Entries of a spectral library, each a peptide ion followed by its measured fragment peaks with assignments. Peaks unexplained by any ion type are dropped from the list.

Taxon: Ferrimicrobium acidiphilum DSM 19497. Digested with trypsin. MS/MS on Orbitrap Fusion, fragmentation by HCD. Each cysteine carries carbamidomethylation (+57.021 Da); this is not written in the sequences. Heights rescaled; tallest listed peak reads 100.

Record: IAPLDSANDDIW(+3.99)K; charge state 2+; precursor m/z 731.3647
129.101,3 [y1-H2O]
130.085,2 [y1-NH3]
147.112,5 [y1]
157.132,6 [a2]
183.148,30 [int(PL-CO)]
185.127,7 [b2]
211.143,15 [int(PL)]
282.181,4 [b3]
320.158,4 [y2-NH3]
326.170,16 [int(PLD)]
337.186,8 [y2]
450.269,3 [y3]
484.239,3 [int(PLDSA)]
565.298,6 [y4]
630.299,10 [y11-H2O^2]
639.304,100 [y11^2]
674.826,9 [y12^2]
680.329,5 [y5]
794.369,13 [y6]
865.408,13 [y7]
952.437,30 [y8]
1049.454,6 [y9-H2O]
1067.465,78 [y9]
1180.553,29 [y10]
1277.603,29 [y11]
Certainty: probable, 90%